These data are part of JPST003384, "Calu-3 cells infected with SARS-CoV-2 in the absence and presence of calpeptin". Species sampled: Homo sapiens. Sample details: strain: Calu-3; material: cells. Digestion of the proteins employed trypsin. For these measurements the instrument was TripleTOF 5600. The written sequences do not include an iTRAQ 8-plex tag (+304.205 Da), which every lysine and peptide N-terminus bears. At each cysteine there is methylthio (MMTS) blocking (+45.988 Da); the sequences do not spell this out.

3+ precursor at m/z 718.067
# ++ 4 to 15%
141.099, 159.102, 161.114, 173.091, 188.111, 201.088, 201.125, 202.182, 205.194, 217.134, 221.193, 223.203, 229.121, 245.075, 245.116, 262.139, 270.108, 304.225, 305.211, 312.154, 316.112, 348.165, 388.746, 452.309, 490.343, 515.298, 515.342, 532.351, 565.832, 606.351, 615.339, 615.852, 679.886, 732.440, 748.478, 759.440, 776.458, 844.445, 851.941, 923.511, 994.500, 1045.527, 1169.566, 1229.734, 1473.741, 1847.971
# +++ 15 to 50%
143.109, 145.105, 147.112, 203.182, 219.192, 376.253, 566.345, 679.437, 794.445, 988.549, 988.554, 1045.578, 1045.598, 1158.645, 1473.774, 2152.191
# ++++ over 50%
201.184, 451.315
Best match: ARPFPDGLAEDIDK, confident, 99%
Intensity explained: 40%
Bond coverage: 11 of 13
Protein match: Elongation factor 2 (EEF2, P13639)
Position in protein: 606-619
Observed mass: 2151.179 Da
Ion assignments:
451.315 → y1
566.345 → y2
679.437 → y3
794.445 → y4
923.511 → y5
376.253 → b1
532.351 → b2
776.458 → b4
388.746 → b4(2+)
988.554 → b6
1045.578 → b7
1158.645 → b8
615.339 → b9(2+)
679.886 → b10(2+)
1473.774 → b11
759.440 → b4-NH3
606.351 → b9-H2O(2+)
748.478 → a4
2152.191 → precursor
270.108 → PDG internal
316.112 → AED internal
305.211 → cleaved tag